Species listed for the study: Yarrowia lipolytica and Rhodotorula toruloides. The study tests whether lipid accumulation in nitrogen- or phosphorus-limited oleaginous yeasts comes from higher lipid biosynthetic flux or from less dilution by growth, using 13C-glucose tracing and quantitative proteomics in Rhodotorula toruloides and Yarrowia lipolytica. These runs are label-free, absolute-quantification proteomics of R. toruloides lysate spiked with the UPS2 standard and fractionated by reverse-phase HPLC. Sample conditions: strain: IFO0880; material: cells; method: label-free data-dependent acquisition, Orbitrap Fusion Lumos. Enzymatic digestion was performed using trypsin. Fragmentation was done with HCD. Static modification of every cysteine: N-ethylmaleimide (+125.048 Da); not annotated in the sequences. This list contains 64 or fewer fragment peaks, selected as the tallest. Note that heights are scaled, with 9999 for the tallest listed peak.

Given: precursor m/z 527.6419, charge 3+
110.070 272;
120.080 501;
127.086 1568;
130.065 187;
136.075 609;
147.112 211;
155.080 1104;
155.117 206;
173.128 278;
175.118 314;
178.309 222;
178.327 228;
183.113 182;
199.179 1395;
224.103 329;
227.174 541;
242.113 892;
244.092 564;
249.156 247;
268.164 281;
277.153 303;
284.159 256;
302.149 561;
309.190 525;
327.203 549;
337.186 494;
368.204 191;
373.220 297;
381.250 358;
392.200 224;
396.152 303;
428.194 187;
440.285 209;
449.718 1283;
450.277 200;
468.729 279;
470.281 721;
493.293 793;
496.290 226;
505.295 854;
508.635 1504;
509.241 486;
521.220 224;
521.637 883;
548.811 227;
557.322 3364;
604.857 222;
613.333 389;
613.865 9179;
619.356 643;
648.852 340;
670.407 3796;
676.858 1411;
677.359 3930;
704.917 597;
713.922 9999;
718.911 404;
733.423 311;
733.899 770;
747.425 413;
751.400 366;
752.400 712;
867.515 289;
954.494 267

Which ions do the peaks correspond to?
175.118 y1 +R, 373.220 y3 +PT, 493.293 y8++, 557.322 y9++ +Q, 613.865 y10++ +L, 670.407 y11++ +I, 713.922 y12++ +S, 508.635 y13+++ +P, 155.080 b2 +GP, 242.113 b3 +S, 604.857 b11++, 548.811 y9-NH3++, 704.917 y12-H2O++, 224.103 b3-H2O, 337.186 b4-H2O, 127.086 a2, 521.637 prec-H2O+++, 199.179 int IL-CO, 227.174 int IL, 496.290 int LREP

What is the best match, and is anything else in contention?
GPSILQTLLREPTR, high